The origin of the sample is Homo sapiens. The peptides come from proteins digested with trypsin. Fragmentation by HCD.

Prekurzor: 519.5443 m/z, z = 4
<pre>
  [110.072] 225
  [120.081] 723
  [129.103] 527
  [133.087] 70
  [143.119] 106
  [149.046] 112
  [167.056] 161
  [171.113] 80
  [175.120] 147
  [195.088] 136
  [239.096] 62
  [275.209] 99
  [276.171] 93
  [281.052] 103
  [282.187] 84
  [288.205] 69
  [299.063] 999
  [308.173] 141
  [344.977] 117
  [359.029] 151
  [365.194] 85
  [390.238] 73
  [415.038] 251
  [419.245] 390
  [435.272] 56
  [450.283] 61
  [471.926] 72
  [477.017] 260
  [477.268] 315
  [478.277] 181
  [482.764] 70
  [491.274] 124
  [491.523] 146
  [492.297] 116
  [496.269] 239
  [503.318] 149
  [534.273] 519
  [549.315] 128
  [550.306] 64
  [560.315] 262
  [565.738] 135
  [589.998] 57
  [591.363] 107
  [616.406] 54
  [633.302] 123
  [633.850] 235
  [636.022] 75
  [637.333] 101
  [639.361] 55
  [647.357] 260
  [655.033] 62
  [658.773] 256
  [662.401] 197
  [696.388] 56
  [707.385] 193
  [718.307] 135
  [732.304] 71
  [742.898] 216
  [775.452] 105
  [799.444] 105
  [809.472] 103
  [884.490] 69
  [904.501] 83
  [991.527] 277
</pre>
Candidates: {"LGHGLLAFFKSEKLDMIR": 0.99}
PTMs: none | Chemical formula: C96H155N25O24S | Calculated mass: 2074.1398 Da | From protein: Calpain-5 (CAPN5, O15484) | Position in protein: 264-281 | Organism: Homo sapiens | Precursor neutral mass: 2074.148 Da | Residues whose order the peaks leave open: none
Fragment assignments: 110.072 (imm. H), 120.081 (imm. F), 143.119 (a2), 171.113 (b2), 175.120 (y1), 195.088 (internal GH), 276.171 (internal FK), 288.205 (y2), 308.173 (b3), 365.194 (b4), 419.245 (y3), 450.283 (a5), 471.926 (y11+++), 477.017 (y16++++), 477.268 (y16++++ M+1), 478.277 (b5), 491.274 (y17++++), 491.523 (y17++++ M+1), 496.269 (y8++), 534.273 (y4), 560.315 (y9++), 589.998 (y15+++), 591.363 (b6), 633.850 (y10++), 647.357 (y5), 662.401 (b7), 707.385 (y11++), 742.898 (y12++), 775.452 (y6), 799.444 (y13++), 809.472 (b8), 884.490 (y15++), 904.501 (y7), 991.527 (y8)